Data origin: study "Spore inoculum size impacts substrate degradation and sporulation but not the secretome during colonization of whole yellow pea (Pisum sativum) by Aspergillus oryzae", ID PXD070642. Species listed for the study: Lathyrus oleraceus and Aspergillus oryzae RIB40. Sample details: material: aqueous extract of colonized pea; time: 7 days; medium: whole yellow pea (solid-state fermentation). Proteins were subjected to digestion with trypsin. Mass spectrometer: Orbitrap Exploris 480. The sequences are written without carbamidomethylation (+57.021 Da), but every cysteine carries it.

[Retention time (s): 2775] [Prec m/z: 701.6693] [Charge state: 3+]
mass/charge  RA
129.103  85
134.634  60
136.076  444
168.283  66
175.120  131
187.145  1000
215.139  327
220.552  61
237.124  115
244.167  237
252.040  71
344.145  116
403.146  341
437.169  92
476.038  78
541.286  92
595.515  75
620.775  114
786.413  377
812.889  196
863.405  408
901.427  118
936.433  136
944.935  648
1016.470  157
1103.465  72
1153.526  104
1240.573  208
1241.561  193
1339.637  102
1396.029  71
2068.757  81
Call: TLYTGDLVSHDDPATQVDR, 0.99
Modified residues: none; Molecular formula: C89H139N25O34; Precursor mass error: -2.6 ppm; Matched intensity: 72%; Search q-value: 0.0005; From protein: Sphingomyelin phosphodiesterase (AO090701000789, Q2U7L7); Neutral mass: 2101.986 Da; Specificity: one end was not made by the enzyme; Order not fixed by the main ion series: T1-L2, G5-L7, P13-D18
Assignments: Y immonium 136.076, y1 175.120, a2 187.145, b2 215.139, internal YTGD 437.169, y11++ 620.775, y7 786.413, y15++ 812.889, y16++ 863.405, y8 901.427, y17-NH3++ 936.433, y17++ 944.935, y9 1016.470, y10 1153.526, y11 1240.573, y12 1339.637